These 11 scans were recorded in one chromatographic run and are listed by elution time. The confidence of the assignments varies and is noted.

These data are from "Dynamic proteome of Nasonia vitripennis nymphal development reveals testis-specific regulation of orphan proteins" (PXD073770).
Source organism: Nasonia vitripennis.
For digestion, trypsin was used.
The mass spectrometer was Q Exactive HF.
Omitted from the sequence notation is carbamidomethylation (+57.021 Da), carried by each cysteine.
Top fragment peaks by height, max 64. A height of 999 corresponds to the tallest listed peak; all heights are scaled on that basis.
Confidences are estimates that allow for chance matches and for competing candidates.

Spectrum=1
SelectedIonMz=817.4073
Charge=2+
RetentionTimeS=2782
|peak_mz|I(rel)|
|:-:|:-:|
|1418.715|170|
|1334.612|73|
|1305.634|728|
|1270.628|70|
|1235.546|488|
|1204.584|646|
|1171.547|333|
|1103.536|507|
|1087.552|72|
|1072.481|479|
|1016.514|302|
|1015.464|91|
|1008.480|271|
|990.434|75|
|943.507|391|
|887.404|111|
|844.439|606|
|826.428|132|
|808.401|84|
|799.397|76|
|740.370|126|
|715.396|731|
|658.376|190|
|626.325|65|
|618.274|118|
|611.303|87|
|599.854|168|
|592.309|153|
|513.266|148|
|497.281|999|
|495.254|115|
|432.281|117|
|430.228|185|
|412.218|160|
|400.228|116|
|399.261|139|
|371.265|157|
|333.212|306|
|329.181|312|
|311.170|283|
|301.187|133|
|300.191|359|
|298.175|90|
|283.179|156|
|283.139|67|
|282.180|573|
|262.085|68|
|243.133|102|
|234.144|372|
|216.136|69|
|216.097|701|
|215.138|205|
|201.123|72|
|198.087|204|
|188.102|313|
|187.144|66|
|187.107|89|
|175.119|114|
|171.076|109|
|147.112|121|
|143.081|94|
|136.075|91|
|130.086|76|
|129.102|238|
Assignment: none found

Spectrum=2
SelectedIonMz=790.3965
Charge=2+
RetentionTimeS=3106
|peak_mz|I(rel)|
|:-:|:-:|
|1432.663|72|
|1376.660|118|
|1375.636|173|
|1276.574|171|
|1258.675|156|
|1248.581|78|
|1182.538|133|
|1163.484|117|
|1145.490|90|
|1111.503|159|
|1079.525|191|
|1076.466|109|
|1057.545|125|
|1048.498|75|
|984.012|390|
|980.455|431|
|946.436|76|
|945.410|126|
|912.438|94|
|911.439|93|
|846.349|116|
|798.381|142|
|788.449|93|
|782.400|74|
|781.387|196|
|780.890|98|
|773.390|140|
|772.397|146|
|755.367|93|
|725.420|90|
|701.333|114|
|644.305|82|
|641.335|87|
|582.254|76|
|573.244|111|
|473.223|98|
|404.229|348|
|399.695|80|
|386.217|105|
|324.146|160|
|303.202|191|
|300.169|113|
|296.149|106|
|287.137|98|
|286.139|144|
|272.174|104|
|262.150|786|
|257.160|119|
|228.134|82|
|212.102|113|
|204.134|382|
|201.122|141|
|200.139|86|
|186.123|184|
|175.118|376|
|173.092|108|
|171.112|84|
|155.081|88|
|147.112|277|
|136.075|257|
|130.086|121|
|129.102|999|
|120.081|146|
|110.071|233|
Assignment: SRDEATGEVMSLVGK picked at isotope +1, 0.99
Calculated mass: 1577.7719 Da
Protein's organism: Nasonia vitripennis
Annotated peaks: 129.102 -> y1-H2O; 204.134 -> y2; 147.112 -> y1; 781.387 -> precursor-NH3 2+; 303.202 -> y3; 186.123 -> y2-H2O; 1375.636 -> b13; 1276.574 -> b12; 286.139 -> GEV internal; 945.410 -> b9; 130.086 -> y1-NH3; 1163.484 -> b11; 846.349 -> b8; 573.244 -> b11-H2O 2+; 1076.466 -> b10; 473.223 -> b9 2+; 780.890 -> precursor-H2O 2+; 1145.490 -> b11-H2O; 1248.581 -> a12; 582.254 -> b11 2+; 1432.663 -> b14

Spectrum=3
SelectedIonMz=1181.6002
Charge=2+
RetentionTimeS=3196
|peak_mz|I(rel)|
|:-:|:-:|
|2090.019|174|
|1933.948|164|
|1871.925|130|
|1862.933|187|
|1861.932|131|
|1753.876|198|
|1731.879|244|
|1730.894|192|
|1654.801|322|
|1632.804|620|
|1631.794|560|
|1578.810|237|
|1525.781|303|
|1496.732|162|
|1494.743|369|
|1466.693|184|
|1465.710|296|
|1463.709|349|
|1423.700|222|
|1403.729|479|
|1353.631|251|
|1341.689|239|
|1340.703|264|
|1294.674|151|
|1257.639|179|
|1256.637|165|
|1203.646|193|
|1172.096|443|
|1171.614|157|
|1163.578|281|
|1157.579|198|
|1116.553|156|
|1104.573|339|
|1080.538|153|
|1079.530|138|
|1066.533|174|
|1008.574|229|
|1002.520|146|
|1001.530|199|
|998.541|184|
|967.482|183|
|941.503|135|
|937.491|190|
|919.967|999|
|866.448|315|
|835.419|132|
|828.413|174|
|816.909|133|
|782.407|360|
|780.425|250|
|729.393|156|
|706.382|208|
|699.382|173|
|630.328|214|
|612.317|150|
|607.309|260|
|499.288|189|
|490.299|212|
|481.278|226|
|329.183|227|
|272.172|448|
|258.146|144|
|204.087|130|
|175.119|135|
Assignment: SLGAVAMVHAENGDLIYENTKK picked at isotope +2, 0.99
Calculated mass: 2359.1842 Da
Annotated peaks: 1632.804 -> y14 isotope; 1631.794 -> y14; 1172.096 -> precursor-NH3 2+; 1494.743 -> y13; 782.407 -> y6; 866.448 -> b9; 1465.710 -> b15; 1163.578 -> y10-NH3; 1578.810 -> b16; 1008.574 -> y8; 329.183 -> b4; 481.278 -> b6-H2O; 1423.700 -> y12; 630.328 -> b7; 490.299 -> y4; 1730.894 -> y15; 937.491 -> b10; 499.288 -> b6; 1862.933 -> y16 isotope; 1066.533 -> b11; 1171.614 -> precursor-H2O 2+; 729.393 -> b8; 1080.538 -> y20 2+; 1294.674 -> y11; 612.317 -> b7-H2O; 258.146 -> b3; 1861.932 -> y16

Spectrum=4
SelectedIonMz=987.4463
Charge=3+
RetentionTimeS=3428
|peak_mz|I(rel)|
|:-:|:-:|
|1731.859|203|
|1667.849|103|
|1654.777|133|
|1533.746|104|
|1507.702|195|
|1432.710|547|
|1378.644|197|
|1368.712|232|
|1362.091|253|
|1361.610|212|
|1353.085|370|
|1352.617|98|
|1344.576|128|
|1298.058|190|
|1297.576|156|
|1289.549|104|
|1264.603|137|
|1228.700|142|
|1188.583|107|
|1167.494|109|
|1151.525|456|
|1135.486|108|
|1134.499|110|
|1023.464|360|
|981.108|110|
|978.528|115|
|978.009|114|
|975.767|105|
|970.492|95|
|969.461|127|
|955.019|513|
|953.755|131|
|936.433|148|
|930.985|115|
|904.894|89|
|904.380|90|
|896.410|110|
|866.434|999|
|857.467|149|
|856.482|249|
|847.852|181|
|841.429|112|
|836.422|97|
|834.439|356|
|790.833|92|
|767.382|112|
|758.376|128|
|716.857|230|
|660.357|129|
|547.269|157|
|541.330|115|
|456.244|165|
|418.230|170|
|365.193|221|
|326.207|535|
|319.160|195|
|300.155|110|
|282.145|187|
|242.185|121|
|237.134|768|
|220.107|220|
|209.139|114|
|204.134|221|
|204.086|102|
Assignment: VHQNDLEDTDHFENIQSTNWQTMR picked at isotope +2, 0.90
Calculated mass: 2957.2998 Da
Protein's organism: Nasonia vitripennis
Annotated peaks: 237.134 -> b2; 1151.525 -> y9; 1353.085 -> y22-NH3 2+; 1023.464 -> y8; 365.193 -> b3; 1361.610 -> y22 2+; 1378.644 -> y11; 1507.702 -> y12; 847.852 -> b14 2+; 1297.576 -> y21 2+; 936.433 -> y7; 1264.603 -> y10; 1654.777 -> y13; 953.755 -> y23 3+; 209.139 -> a2; 981.108 -> precursor-NH3 3+; 896.410 -> y14 2+; 1134.499 -> y9-NH3; 1167.494 -> b10; 790.833 -> b13 2+; 904.380 -> b15 2+

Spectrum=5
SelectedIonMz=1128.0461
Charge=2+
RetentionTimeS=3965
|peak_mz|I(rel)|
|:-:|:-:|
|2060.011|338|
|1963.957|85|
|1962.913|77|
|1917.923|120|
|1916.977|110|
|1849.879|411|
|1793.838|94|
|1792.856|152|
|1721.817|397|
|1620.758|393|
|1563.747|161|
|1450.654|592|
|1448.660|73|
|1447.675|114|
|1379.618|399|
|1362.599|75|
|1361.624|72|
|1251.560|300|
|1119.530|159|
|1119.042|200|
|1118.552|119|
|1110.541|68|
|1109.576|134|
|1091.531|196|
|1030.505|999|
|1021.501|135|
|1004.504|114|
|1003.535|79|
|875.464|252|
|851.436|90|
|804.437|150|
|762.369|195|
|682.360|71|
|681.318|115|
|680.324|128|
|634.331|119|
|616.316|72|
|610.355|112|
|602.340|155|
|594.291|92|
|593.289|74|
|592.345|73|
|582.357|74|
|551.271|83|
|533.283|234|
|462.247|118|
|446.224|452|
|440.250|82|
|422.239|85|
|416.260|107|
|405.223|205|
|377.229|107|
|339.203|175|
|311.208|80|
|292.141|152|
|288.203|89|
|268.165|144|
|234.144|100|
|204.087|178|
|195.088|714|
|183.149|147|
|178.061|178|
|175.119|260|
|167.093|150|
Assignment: GHPLGATGLAQCSELCWQLR picked at isotope +1, 0.99
Calculated mass: 2253.0783 Da
Protein's organism: Nasonia vitripennis
Annotated peaks: 1030.505 -> y18 2+; 195.088 -> b2; 1450.654 -> y11; 1849.879 -> y16; 1379.618 -> b14; 1721.817 -> y14; 1620.758 -> y13; 2060.011 -> y18; 1251.560 -> y9; 175.119 -> y1; 875.464 -> b10; 533.283 -> b6; 405.223 -> b4; 1119.042 -> precursor-NH3 2+; 1091.531 -> y8; 762.369 -> y5; 339.203 -> PLGA internal; 1563.747 -> y12; 602.340 -> y4; 292.141 -> b3; 1792.856 -> y15; 804.437 -> b9; 167.093 -> a2; 268.165 -> PLG internal; 1021.501 -> y18-H2O 2+; 1118.552 -> precursor-H2O 2+; 634.331 -> b7; 462.247 -> b5; 681.318 -> b14-H2O 2+; 1004.504 -> y7; 416.260 -> y3; 377.229 -> a4; 288.203 -> y2; 440.250 -> PLGAT internal; 1003.535 -> b11; 1362.599 -> b14-NH3; 616.316 -> b7-H2O; 1361.624 -> b14-H2O

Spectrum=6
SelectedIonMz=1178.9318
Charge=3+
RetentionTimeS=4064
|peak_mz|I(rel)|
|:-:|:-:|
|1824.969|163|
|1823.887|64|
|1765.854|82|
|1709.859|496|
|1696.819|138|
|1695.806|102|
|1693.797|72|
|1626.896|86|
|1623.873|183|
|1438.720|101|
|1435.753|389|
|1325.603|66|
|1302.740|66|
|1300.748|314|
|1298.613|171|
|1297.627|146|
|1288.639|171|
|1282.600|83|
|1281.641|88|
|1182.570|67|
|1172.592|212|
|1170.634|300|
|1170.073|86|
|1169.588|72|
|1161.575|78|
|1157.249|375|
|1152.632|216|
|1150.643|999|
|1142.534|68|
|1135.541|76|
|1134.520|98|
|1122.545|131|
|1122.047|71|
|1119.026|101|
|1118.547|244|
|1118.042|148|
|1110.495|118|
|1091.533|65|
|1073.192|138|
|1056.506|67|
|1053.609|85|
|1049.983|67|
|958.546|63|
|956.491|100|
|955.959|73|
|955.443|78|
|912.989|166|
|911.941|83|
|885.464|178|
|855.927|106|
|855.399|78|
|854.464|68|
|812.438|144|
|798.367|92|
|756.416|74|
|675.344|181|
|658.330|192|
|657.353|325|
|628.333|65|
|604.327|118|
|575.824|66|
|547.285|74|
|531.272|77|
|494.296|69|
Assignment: FNGGGHLNHSIFWQNLSPNGGKPDAALVSQIEK picked at isotope +2, 0.75; else FN[Deamidated]GGGHLNHSIFWQNLSPNGGKPDAALVSQIEK picked at isotope +1, 0.10
The extra dalton could be deamidation or an isotope peak.
Protein's organism: Nasonia vitripennis
Annotated peaks, assuming the first: 1170.634 -> y11; 1118.547 -> b21 2+ isotope; 1152.632 -> y11-H2O; 1172.592 -> precursor-NH3 3+; 1623.873 -> y16; 1118.042 -> b21 2+; 812.438 -> y16 2+; 604.327 -> y5; 798.367 -> b14 2+; 911.941 -> b16 2+; 855.399 -> b15 2+; 955.443 -> b17 2+; 958.546 -> y9

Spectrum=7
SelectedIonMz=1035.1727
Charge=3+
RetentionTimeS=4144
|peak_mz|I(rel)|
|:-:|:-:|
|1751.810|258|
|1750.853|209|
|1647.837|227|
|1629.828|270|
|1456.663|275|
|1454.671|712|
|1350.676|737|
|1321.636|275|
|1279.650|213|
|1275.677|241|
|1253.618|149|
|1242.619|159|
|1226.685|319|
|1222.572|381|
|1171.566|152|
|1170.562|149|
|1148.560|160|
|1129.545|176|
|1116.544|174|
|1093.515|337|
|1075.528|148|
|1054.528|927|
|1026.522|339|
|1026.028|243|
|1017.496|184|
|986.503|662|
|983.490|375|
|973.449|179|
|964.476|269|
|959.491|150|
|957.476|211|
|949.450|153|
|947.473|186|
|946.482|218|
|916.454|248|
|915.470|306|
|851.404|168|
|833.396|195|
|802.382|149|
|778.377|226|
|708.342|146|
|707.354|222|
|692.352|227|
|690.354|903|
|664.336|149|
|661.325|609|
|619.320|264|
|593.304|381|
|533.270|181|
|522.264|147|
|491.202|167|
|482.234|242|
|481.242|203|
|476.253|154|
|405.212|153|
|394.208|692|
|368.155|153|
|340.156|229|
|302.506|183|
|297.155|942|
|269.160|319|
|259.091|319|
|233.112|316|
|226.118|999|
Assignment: LYQAGGAPPGAAPGAAPGAAPGGQAAGGGPTIEEVD picked at isotope +3, 0.90
Calculated mass: 3099.4898 Da
Protein's organism: Nasonia vitripennis
Annotated peaks: 226.118 -> GAP internal; 297.155 -> PGAA internal; 1054.528 -> b12; 1350.676 -> b16; 1454.671 -> y16; 394.208 -> PPGAA internal; 661.325 -> b7; 983.490 -> b11; 233.112 -> y2; 482.234 -> PGGQAA internal; 1279.650 -> b15; 533.270 -> b5; 973.449 -> y10; 491.202 -> y4; 476.253 -> b4; 405.212 -> b3; 802.382 -> y7

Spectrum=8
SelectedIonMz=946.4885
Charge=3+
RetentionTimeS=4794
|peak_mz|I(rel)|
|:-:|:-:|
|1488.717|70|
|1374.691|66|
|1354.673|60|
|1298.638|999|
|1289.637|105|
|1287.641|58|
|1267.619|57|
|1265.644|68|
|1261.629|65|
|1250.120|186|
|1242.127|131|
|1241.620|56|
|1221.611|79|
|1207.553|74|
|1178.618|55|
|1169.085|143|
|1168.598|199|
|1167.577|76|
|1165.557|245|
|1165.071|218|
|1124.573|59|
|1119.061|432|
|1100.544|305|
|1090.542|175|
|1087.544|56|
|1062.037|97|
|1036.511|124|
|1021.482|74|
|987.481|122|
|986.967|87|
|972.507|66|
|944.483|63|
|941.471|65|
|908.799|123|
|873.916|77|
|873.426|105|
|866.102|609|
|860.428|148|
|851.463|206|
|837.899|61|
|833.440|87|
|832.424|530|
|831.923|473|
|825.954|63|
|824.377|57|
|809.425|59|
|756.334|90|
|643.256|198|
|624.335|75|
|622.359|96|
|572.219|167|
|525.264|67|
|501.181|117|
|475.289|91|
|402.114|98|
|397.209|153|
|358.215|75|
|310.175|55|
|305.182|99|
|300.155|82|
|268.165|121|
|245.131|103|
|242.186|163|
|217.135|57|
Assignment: unknown

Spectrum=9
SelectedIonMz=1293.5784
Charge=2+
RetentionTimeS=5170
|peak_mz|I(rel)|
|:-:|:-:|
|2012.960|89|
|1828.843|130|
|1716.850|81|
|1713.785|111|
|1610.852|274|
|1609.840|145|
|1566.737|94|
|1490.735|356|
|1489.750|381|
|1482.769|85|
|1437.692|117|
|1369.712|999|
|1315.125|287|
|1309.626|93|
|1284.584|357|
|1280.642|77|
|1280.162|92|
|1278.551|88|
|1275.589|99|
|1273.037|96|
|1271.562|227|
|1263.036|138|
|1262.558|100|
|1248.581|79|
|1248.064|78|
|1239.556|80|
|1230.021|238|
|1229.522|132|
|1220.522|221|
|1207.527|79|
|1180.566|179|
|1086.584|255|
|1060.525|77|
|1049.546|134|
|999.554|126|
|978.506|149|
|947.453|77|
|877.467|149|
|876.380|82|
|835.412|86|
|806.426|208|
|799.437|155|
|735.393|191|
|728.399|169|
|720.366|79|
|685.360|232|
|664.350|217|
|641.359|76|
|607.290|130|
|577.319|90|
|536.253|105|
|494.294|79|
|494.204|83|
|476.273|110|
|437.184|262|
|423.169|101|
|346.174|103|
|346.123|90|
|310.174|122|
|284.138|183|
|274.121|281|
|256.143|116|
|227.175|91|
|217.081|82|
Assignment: LCYVALDFEQEMATAAASTSLEK + a potassium ion in place of a proton (+37.956 Da) (site open), 0.90
Annotated peaks: 1284.584 -> precursor-H2O 2+; 274.121 -> b2; 437.184 -> b3; 664.350 -> y6; 806.426 -> y8; 735.393 -> y7; 877.467 -> y9; 978.506 -> y10; 1049.546 -> y11; 607.290 -> b5; 1437.692 -> y14; 476.273 -> y4; 536.253 -> b4; 423.169 -> CYV internal; 1309.626 -> y13; 577.319 -> y5; 835.412 -> b7; 494.204 -> CYVA internal; 876.380 -> y16 2+; 720.366 -> b6

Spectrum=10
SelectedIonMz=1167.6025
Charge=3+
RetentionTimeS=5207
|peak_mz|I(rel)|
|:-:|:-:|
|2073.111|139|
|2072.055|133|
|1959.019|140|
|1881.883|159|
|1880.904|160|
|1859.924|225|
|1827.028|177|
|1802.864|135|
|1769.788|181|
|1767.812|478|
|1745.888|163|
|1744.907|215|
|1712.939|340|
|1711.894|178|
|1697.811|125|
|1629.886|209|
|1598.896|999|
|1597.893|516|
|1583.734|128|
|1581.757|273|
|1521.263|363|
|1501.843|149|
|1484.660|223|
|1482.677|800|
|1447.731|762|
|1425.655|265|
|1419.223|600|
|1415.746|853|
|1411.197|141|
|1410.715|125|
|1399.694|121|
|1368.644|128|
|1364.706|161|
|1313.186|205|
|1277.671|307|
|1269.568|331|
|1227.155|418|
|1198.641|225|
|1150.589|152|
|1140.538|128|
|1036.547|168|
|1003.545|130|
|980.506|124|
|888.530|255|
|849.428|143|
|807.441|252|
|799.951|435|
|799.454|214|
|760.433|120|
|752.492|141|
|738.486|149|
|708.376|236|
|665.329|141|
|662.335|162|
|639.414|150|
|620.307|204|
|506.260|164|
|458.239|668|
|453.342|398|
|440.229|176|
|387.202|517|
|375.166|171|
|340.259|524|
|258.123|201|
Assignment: SIWAFGPDATGPNILVDDTLPSEVDKSLLNSAR picked at isotope +2, 0.99
Calculated mass: 3497.7678 Da
Protein's organism: Nasonia vitripennis
Annotated peaks: 1415.746 -> y13; 1447.731 -> y28 2+; 458.239 -> b4; 1419.223 -> y27 2+; 387.202 -> b3; 1227.155 -> y23 2+; 1521.263 -> y29 2+; 1277.671 -> y24 2+; 888.530 -> y8; 708.376 -> y13 2+; 1198.641 -> y22 2+; 1859.924 -> y17; 1744.907 -> y16; 1629.886 -> y15; 1313.186 -> y25 2+; 258.123 -> WA internal; 440.229 -> b4-H2O; 1036.547 -> y19 2+; 662.335 -> b6; 1959.019 -> y18; 2072.055 -> y19; 1003.545 -> y9; 1410.715 -> y27-NH3 2+; 760.433 -> y7

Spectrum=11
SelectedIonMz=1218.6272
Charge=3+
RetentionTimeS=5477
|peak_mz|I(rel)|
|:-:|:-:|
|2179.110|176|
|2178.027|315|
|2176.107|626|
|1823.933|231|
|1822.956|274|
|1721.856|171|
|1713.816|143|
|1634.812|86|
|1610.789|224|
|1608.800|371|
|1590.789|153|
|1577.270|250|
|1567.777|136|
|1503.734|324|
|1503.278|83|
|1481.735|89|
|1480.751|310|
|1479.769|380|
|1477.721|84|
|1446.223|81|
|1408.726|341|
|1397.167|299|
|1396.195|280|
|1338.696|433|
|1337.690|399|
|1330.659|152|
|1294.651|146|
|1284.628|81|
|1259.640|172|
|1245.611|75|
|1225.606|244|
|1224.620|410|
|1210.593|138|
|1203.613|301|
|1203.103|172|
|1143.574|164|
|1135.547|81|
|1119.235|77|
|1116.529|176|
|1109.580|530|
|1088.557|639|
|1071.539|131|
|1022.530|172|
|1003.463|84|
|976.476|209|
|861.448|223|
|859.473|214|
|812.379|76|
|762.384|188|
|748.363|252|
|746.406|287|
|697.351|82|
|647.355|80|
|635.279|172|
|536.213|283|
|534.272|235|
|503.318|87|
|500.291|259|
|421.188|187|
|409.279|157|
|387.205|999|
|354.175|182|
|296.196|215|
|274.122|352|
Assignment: IICLFDVDGTLTQPQQTIEAALDSYIQDDLKK picked at isotope +2, 0.85; else IICLFDVDGTLTQ[Deamidated]PQQTIEAALDSYIQDDLKK picked at isotope +1, 0.15
The extra dalton could be deamidation or an isotope peak.
Calculated mass: 3650.8389 Da
Protein's organism: Nasonia vitripennis
Annotated peaks, assuming the first: 387.205 -> b3; 1088.557 -> y19 2+; 2176.107 -> y19; 1109.580 -> y9; 1338.696 -> y24 2+; 1224.620 -> y10; 1337.690 -> y11; 1479.769 -> y13; 1608.800 -> y14; 274.122 -> IC internal; 1408.726 -> y12; 1203.613 -> y21 2+ isotope; 746.406 -> y6; 536.213 -> CLFD internal; 1396.195 -> y25 2+; 1822.956 -> y16; 500.291 -> b4; 534.272 -> ICLF internal; 861.448 -> b7; 859.473 -> y7; 976.476 -> b8; 762.384 -> b6; 421.188 -> CLF internal; 354.175 -> QPQ internal; 1116.529 -> b10-H2O; 1259.640 -> y22 2+; 1203.103 -> y21 2+; 1143.574 -> y20-H2O 2+; 1590.789 -> y14-H2O; 1330.659 -> b12-H2O; 1567.777 -> y28-H2O 2+; 503.318 -> y4; 697.351 -> PQQTIE internal; 647.355 -> b5